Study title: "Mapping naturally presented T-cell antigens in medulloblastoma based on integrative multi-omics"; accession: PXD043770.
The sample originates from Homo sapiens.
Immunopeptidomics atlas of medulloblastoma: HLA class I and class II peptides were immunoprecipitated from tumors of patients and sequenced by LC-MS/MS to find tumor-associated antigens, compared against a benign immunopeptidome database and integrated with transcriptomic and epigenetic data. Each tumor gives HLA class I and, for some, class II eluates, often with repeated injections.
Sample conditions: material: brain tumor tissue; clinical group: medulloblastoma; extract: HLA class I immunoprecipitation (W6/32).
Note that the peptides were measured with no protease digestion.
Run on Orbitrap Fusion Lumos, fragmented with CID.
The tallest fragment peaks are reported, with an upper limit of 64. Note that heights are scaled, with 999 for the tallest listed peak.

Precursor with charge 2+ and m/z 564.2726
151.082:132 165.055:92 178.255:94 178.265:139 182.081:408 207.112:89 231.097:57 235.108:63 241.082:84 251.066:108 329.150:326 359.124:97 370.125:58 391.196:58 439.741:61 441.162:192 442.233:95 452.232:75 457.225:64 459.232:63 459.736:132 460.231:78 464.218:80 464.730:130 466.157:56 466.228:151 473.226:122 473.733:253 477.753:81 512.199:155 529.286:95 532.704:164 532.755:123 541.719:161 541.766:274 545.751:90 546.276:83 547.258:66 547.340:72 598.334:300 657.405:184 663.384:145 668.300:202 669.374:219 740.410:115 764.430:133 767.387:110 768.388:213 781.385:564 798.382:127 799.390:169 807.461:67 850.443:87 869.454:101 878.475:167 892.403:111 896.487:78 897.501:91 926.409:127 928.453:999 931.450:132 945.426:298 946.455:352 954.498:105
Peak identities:
y(1): 182.08
y(2): 329.15
y(3): 442.23
y(4): 598.33
y(5): 669.37
y(6): 740.41
y(7): 869.45
b(7): 799.39
b(8): 946.46
b(8)^2: 473.73
b(2)-H2O: 241.08
b(3)-H2O: 370.13
b(4)-H2O: 441.16
b(5)-H2O: 512.20
b(6)-H2O: 668.30
b(7)-H2O: 781.39
b(7)-H2O^2: 391.20
b(8)-H2O: 928.45
b(8)-H2O^2: 464.73
a(2): 231.10
Likeliest peptide: EEEAARLFY, almost certain
Modified residues: none
Molecular formula: C51H74N12O17
Theoretical neutral mass: 1126.5295 Da
Precursor mass error: +1.0 ppm
Bond coverage: 7 of 8
Observed mass: 1126.531 Da
Order not shown by the fragments: none